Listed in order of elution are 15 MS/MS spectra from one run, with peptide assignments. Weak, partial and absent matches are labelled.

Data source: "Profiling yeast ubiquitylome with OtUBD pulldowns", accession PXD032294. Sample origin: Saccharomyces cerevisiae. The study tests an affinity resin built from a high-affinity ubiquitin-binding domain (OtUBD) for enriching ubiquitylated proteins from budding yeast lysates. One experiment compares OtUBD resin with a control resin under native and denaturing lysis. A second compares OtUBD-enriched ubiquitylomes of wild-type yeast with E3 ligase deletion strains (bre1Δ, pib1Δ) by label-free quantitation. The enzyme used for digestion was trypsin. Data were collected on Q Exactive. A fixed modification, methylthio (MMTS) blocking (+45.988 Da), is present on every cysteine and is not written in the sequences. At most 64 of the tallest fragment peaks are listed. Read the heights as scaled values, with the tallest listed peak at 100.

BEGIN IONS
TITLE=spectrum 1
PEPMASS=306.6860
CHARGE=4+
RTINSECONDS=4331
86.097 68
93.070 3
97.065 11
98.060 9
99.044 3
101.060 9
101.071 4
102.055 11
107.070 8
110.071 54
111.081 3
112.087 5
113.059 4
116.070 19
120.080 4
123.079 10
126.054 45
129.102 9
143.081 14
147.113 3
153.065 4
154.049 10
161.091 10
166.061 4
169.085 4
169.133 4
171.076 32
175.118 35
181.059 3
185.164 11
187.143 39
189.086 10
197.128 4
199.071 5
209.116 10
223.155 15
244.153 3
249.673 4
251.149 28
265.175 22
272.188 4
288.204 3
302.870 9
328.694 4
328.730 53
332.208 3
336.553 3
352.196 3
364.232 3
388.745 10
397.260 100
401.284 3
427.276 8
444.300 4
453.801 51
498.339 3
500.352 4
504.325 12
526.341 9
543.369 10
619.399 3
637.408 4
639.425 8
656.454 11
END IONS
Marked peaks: imm L/I = 86.097, imm R-NH3 = 112.087, y1 = 175.118, y4²⁺ = 272.188, y5²⁺ = 328.730, y4-NH3 = 526.341, y4 = 543.369, y5-NH3 = 639.425, y5 = 656.454
Plausible peptides:
1. IDPNGAILRVR	0.40

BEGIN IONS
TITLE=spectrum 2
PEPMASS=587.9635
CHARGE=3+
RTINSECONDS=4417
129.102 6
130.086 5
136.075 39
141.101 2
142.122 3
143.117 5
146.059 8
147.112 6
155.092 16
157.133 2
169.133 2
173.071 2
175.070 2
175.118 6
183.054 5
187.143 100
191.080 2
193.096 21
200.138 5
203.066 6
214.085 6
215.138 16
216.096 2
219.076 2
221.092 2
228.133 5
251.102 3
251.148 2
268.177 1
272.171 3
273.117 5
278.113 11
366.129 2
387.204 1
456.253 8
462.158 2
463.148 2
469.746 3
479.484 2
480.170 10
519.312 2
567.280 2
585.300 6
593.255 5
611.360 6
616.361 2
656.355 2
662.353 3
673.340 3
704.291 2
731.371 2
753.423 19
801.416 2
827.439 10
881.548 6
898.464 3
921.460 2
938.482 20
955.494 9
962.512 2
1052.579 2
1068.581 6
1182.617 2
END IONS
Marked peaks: nothing assigned
Plausible peptides: not identified

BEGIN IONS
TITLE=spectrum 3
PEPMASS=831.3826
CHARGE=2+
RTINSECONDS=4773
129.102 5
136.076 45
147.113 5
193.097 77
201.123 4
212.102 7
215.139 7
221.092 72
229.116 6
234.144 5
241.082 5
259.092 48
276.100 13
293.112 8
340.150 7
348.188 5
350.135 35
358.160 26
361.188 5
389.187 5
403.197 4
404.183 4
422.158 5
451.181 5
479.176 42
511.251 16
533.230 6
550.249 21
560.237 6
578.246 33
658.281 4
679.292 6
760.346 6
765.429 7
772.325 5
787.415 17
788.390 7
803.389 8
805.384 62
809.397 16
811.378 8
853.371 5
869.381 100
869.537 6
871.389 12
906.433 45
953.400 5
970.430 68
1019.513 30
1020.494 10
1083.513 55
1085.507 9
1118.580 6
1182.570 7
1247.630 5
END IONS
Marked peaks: nothing assigned
Plausible peptides: not identified

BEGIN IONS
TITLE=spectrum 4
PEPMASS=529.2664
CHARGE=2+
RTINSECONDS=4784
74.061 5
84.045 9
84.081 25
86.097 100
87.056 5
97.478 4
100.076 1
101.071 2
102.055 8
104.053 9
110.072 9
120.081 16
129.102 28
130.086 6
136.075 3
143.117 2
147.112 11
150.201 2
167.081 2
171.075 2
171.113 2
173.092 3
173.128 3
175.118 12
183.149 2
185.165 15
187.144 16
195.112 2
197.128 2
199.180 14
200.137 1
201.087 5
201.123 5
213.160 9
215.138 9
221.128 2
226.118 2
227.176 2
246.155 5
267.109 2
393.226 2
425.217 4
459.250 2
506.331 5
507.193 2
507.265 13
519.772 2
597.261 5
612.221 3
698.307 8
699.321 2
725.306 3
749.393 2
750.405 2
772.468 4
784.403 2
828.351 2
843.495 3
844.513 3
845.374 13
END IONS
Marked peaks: imm T = 74.061, imm L/I = 86.097, imm F = 120.081, imm Y = 136.075, y1 = 175.118, a2 = 185.165, b2 = 213.160, y3 = 425.217, y5 = 597.261, y6 = 698.307, y7-NH3 = 828.351, y7 = 845.374
Plausible peptides:
1. VLFTGDYSR	0.65

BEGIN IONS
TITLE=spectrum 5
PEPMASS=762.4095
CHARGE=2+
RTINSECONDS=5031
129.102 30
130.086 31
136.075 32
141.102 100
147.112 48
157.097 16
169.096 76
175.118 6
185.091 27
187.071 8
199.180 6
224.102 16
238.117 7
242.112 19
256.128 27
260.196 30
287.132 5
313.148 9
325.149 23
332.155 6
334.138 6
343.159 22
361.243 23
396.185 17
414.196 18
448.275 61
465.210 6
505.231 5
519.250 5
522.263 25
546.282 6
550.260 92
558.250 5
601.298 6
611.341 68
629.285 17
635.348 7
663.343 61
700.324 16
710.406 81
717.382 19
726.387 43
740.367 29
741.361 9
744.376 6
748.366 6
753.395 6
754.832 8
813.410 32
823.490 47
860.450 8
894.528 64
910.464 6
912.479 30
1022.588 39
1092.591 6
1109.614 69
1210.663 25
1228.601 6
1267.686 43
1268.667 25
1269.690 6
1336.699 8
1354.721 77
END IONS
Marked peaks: nothing assigned
Plausible peptides: unassigned

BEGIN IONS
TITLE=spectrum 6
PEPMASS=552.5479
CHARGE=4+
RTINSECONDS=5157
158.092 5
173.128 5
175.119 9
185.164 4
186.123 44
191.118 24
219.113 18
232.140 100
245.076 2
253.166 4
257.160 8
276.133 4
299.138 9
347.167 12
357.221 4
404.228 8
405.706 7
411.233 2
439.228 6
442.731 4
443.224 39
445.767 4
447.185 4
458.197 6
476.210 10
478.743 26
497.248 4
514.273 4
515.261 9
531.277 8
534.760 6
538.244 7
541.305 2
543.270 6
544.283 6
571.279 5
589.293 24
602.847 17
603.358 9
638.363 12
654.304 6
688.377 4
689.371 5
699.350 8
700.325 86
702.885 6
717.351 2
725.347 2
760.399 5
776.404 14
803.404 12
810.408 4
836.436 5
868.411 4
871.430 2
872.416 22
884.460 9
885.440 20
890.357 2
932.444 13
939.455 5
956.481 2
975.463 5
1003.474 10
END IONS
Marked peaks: nothing assigned
Plausible peptides: not identified

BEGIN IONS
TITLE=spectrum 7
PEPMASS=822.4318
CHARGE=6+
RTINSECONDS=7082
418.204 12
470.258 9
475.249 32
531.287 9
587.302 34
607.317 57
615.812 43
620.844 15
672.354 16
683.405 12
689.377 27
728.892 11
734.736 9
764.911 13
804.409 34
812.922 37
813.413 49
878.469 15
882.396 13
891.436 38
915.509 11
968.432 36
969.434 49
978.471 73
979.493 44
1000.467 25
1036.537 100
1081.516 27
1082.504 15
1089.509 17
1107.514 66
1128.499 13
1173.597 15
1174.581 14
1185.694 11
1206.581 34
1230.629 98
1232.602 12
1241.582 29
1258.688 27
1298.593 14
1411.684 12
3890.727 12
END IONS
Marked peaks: nothing assigned
Plausible peptides: no confident match

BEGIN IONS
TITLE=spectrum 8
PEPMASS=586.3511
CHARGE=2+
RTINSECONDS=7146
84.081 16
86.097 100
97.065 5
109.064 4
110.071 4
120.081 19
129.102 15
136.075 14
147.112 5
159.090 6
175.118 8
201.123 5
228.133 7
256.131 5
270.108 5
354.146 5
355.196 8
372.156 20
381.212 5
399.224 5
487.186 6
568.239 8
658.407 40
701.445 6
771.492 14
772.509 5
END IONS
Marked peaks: nothing assigned
Plausible peptides: unknown

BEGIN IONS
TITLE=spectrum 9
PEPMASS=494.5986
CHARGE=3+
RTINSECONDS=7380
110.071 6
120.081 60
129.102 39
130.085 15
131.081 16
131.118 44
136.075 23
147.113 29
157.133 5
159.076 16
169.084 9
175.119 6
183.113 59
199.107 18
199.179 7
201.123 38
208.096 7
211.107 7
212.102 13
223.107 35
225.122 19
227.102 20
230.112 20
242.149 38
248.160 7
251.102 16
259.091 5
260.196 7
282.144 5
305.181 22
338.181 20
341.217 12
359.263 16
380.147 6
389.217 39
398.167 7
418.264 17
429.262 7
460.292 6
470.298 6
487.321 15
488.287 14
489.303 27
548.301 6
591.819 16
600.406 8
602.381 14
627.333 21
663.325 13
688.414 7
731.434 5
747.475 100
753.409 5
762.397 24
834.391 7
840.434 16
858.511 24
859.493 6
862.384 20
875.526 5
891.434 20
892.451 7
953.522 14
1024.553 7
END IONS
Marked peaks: nothing assigned
Plausible peptides: unknown

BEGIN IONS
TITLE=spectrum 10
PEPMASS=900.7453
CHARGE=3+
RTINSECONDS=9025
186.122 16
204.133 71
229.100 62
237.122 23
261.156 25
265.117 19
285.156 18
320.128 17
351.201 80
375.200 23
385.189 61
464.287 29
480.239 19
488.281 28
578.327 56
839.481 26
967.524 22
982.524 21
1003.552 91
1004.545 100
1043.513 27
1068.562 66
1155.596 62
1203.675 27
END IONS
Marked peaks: nothing assigned
Plausible peptides: no peptide assigned

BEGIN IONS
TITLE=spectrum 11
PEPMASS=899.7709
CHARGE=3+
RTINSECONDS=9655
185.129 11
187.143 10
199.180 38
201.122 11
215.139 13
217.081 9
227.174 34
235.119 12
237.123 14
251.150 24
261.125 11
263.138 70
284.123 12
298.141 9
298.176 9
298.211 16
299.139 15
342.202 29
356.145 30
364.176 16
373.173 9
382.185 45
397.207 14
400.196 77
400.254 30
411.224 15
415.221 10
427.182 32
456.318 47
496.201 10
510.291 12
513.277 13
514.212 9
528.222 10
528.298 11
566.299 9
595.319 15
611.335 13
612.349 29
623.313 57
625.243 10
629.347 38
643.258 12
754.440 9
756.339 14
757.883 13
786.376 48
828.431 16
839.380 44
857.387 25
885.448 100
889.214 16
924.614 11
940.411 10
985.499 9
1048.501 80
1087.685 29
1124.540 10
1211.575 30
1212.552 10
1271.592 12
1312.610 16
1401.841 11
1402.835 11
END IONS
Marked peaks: nothing assigned
Plausible peptides: unassigned

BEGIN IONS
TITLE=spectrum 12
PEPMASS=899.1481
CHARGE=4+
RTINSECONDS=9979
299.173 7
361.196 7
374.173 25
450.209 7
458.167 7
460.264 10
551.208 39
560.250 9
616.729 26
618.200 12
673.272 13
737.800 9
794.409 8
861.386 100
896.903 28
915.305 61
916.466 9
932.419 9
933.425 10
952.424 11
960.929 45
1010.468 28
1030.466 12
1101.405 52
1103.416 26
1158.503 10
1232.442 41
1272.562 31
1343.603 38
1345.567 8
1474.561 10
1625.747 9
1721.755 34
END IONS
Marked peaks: nothing assigned
Plausible peptides: none found

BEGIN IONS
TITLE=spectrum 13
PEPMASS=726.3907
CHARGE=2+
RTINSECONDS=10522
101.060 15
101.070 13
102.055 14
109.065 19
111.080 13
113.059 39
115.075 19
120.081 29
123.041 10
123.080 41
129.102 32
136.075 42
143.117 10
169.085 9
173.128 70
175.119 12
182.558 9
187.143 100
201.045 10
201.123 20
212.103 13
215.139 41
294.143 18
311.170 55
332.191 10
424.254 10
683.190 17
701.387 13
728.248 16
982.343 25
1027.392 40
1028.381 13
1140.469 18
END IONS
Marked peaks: nothing assigned
Plausible peptides: unknown

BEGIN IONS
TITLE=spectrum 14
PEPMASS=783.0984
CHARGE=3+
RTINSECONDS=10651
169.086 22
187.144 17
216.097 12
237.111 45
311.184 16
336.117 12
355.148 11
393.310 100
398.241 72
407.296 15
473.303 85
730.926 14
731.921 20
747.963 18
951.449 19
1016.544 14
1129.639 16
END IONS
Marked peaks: nothing assigned
Plausible peptides: none found

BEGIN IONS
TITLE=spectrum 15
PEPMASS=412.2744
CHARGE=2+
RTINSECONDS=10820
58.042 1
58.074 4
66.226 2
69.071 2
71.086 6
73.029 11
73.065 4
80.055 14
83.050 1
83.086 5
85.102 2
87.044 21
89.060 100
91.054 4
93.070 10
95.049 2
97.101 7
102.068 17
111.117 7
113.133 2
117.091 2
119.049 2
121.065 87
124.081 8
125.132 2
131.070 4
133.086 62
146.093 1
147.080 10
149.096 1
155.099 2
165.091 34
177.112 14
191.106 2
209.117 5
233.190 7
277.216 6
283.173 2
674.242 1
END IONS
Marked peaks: nothing assigned
Plausible peptides: not identified